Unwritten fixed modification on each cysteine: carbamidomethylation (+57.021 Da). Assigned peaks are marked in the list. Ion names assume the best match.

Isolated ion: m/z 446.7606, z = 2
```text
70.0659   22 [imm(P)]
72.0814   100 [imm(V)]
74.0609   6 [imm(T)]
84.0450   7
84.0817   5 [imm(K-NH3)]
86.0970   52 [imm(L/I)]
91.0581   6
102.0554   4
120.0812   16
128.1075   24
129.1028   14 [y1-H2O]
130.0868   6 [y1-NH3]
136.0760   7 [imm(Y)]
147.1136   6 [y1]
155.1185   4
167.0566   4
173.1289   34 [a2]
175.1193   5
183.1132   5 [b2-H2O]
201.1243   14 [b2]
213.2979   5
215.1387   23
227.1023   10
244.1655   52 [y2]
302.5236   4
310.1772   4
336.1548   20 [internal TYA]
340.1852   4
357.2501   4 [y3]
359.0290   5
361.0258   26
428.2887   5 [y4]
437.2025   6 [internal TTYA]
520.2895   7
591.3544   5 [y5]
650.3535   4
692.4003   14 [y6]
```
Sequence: VTTYALPK, probability 0.99
Formula: C42H69N9O12; Monoisotopic mass: 891.5066 Da; Precursor error: +0.1 ppm; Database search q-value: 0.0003; Neutral mass: 891.507 Da

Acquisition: The sample material stems from Microbacterium sp. Recorded for this sample: strain: HG3. Digest: trypsin. Data acquired on Q Exactive HF.